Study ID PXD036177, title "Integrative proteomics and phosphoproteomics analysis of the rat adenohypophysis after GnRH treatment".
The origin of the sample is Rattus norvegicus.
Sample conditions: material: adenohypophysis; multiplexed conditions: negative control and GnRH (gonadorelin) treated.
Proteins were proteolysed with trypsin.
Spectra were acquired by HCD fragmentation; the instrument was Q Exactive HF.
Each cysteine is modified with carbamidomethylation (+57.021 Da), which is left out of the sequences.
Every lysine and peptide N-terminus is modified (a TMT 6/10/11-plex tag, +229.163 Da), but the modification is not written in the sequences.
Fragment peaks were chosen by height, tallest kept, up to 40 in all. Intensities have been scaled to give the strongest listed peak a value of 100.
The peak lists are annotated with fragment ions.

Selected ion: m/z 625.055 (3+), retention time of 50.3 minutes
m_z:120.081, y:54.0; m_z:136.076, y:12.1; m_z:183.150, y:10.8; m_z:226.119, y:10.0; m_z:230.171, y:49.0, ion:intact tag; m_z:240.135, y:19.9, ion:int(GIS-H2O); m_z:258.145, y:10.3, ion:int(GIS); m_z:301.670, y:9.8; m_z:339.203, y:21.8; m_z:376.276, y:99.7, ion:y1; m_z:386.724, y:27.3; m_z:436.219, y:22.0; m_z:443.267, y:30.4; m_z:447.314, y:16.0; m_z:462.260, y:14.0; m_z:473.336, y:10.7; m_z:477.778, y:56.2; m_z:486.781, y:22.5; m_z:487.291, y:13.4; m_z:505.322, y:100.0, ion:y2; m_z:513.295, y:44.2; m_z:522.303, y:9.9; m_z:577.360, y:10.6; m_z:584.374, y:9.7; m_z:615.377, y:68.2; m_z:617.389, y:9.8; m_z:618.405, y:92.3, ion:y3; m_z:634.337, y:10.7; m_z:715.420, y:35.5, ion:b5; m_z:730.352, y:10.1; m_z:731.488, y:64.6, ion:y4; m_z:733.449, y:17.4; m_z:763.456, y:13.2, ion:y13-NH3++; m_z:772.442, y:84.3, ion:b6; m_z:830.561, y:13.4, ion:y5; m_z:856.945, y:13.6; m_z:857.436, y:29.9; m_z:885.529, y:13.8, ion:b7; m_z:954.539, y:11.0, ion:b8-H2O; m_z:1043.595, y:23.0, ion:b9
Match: TSSPLGISAVLLEK
ID confidence: 0.99
Chemical formula: C79[13C]8H151N17[15N]2O25
Theoretical neutral mass: 1872.1338 Da
Share of listed intensity explained: 53%
Bond coverage: 8 of 13
Organism: Rattus norvegicus
Neutral mass: 1872.143 Da
Residues whose order the peaks leave open: T1-L5, S8-A9